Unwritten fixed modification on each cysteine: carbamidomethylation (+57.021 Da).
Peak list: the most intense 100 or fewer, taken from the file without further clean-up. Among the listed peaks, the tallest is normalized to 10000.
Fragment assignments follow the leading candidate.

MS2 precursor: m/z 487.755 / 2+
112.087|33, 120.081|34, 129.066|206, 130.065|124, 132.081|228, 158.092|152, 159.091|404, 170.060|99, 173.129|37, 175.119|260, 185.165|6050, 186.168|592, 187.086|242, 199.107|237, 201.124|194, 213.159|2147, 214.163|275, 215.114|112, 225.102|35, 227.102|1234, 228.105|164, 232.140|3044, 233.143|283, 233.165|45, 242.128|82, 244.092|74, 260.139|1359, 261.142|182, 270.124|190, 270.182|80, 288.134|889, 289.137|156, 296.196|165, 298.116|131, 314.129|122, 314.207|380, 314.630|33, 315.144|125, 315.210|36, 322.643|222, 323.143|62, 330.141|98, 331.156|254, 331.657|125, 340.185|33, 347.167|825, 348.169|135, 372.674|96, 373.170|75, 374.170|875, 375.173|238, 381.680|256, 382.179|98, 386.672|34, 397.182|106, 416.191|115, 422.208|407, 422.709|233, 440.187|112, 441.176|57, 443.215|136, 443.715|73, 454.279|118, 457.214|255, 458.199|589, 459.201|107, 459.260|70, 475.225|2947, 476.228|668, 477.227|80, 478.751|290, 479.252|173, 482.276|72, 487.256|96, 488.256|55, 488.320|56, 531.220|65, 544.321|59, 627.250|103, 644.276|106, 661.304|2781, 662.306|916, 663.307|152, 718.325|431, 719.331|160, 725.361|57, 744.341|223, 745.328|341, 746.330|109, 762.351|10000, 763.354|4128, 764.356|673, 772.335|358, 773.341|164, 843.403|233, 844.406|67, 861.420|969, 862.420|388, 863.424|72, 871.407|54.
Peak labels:
- 175.119: y1
- 232.140: y2
- 347.167: y3
- 475.225: y4
- 661.304: y5
- 331.156: y5^2
- 762.351: y6
- 381.680: y6^2
- 861.420: y7
- 213.159: b2
- 314.207: b3
- 158.092: y1-NH3
- 215.114: y2-NH3
- 330.141: y3-NH3
- 457.214: y4-H2O
- 458.199: y4-NH3
- 644.276: y5-NH3
- 322.643: y5-NH3^2
- 744.341: y6-H2O
- 745.328: y6-NH3
- 372.674: y6-H2O^2
- 373.170: y6-NH3^2
- 843.403: y7-H2O
- 422.208: y7-H2O^2
- 296.196: b3-H2O
- 482.276: b4-H2O
- 725.361: b6-H2O
- 185.165: a2
- 478.751: parent-H2O^2
- 173.129: int(VT-CO)
- 201.124: int(VT)
- 244.092: int(QD)
- 260.139: int(TW-CO)
- 270.124: int(TW-H2O)
- 288.134: int(TW)
- 315.144: int(WQ)
- 416.191: int(TWQ)
- 531.220: int(TWQD)
- 112.087: Imm-R-NH3
- 159.091: Imm-W
- 186.168: a2 M+1
- 214.163: b2 M+1
- 233.143: y2 M+1
- 261.142: int(TW-CO) M+1
- 289.137: int(TW) M+1
- 315.210: b3 M+1
- 323.143: y5-NH3^2 M+1
- 331.657: y5^2 M+1
- 348.169: y3 M+1
- 382.179: y6^2 M+1
- 422.709: y7-H2O^2 M+1
- 459.201: y4-NH3 M+1
- 476.228: y4 M+1
- 477.227: y4 M+2
- 479.252: parent-H2O^2 M+1
- 662.306: y5 M+1
- 663.307: y5 M+2
- 746.330: y6-NH3 M+1
- 763.354: y6 M+1
- 764.356: y6 M+2
- 844.406: y7-H2O M+1
- 862.420: y7 M+1
- 863.424: y7 M+2
Best candidate: LVTWQDGR
ID confidence: 99%
Explained intensity: 88%
Cleavages seen: 7 of 7
Stretches of unproven order: none

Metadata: The sample analysed here came from Homo sapiens. The experiment used HCD for fragmentation.